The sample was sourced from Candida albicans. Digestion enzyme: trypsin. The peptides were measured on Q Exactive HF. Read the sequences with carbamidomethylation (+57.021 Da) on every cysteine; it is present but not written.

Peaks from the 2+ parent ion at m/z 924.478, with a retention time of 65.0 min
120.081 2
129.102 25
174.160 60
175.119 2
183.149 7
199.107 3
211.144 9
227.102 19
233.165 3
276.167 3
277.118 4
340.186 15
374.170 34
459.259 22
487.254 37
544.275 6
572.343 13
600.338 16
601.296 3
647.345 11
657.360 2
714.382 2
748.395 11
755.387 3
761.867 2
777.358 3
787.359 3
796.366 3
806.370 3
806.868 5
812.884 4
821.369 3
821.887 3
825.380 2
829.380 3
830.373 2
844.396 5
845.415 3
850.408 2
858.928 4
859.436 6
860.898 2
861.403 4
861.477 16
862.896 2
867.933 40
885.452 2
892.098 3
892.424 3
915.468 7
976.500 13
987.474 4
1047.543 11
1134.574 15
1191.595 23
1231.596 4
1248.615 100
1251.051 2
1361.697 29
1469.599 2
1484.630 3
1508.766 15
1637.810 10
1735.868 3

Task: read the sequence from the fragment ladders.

The precursor's neutral mass is 1846.941 Da, given m/z 924.478 and charge 2+.

y series, reading in from the C-terminus, initial value water plus a proton (19.018):
y1 175.119: +156.101 = R
y2 276.167: +101.048 = T
y(n) 647.345: +371.178 = a gap, not read here
y(n) 748.395: +101.050 = T
y(n) 861.477: +113.082 = L/I
y(n) 976.500: +115.023 = D
y(n) 1047.543: +71.043 = A
y(n) 1134.574: +87.031 = S
y(n) 1191.595: +57.021 = G
y(n) 1248.615: +57.020 = G
y(n) 1361.697: +113.082 = L/I
y(n) 1508.766: +147.069 = F
y(n) 1637.810: +129.044 = E
What is left from the last y ion to MH+: 210.14 = a gap (could be L/I + P, in either order)

We read the b series from the N-terminus, starting from a proton (1.007):
b2 211.144: +210.137 = a gap (could be L/I + P, in either order)
b3 340.186: +129.042 = E
b4 487.254: +147.068 = F
b5 600.338: +113.084 = L/I
b6 657.360: +57.022 = G
b7 714.382: +57.022 = G
b(n) 987.474: +273.092 = a gap (could be S + W, in either order)

So far the sequence reads <gap 210.137>EFLGGSADLT<gap 371.178>TR, with masses in place of the unread parts. Mass does not tell L from I, so L stands for either.

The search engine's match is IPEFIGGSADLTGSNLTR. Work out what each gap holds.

210.137 Da is IP, whose residues add up to 210.137.
371.178 Da is GSNL, whose residues add up to 371.180.
Its calculated mass is 1846.942 Da, and the precursor gives 1846.941.

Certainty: firm
Fragment annotation:
immonium F: 120.081
y1: 175.119
a2: 183.149
internal PE-28: 199.107
b2: 211.144
internal PE: 227.102
y2: 276.167
internal EF: 277.118
b3: 340.186
internal PEF: 374.170
a4: 459.259
b4: 487.254
internal PEFIG: 544.275
a5: 572.343
b5: 600.338
internal PEFIGG: 601.296
y6: 647.345
b6: 657.360
b7: 714.382
y7: 748.395
y17-18^2: 858.928
y17-18^2+i: 859.436
y8: 861.477
y17^2: 867.933
precursor-18^2: 915.468
y9: 976.500
b10: 987.474
y10: 1047.543
y11: 1134.574
y12: 1191.595
y13-17: 1231.596
y13: 1248.615
y14: 1361.697
y15: 1508.766
y16: 1637.810